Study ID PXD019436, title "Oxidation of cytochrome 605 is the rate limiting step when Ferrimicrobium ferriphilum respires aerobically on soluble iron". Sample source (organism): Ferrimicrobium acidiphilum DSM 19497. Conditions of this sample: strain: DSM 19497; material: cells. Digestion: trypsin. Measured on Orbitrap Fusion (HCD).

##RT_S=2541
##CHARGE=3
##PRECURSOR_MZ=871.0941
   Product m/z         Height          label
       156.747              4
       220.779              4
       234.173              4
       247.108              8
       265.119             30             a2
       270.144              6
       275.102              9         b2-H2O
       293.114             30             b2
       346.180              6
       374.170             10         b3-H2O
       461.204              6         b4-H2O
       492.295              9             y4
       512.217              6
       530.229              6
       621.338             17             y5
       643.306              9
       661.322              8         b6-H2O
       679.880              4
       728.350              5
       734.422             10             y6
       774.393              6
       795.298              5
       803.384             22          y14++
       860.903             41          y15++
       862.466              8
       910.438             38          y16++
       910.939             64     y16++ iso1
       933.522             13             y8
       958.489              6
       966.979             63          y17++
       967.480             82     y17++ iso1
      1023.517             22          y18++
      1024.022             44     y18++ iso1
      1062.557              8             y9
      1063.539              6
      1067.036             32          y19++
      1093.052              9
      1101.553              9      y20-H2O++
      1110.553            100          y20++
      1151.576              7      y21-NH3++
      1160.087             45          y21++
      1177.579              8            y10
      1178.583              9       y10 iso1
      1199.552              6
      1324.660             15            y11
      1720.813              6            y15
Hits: {"EYVSSLLVDSGHFDEAQIEAFVR": "confident, 99%"}
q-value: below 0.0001
Protein match: Glucose-6-phosphate 1-dehydrogenase (zwf1, A0A0D8FXE6)
Measured neutral mass: 2610.260 Da